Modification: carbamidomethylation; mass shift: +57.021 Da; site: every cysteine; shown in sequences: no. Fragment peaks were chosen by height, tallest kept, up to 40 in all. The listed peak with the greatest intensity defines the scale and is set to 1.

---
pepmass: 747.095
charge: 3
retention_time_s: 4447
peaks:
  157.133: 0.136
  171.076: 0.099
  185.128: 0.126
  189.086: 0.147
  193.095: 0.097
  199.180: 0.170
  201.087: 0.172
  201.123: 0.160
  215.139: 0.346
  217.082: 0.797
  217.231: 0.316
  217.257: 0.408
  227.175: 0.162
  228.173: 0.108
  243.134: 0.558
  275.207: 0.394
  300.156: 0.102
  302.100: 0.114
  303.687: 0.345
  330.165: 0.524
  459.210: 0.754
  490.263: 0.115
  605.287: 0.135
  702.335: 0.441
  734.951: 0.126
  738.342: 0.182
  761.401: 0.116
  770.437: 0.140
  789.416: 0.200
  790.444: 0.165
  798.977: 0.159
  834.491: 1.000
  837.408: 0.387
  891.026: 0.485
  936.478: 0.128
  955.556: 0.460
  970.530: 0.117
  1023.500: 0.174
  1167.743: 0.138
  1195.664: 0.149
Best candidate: TDIEIAQSVDLRPITNVVKK (confidence 90%)
PTMs: none
Chemical formula: C98H171N27O32
Share of listed intensity explained: 57%
Backbone bonds with an ion: 8 of 19
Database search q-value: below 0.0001
Protein: Formate--tetrahydrofolate ligase (fhs, Q59925)
Residues: 3-22
Organism: Streptococcus mutans
Observed mass: 2238.263 Da
Peak annotations: 157.13 -> internal-IA-CO | 185.13 -> internal-IA | 189.09 -> a2 | 215.14 -> internal-IT | 217.08 -> b2 | 243.13 -> internal-IE | 275.21 -> y2 | 330.17 -> b3 | 459.21 -> b4 | 734.95 -> y13^2 | 798.98 -> y14^2 | 834.49 -> y15^2 | 891.03 -> y16^2 | 955.56 -> y17^2 | 1167.74 -> y10

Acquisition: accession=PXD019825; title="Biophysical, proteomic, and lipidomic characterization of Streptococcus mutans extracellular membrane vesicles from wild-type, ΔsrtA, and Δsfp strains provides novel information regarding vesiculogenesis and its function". Sample origin: Streptococcus mutans serotype C. The sample was digested using trypsin. Note that the instrument was Q Exactive HF.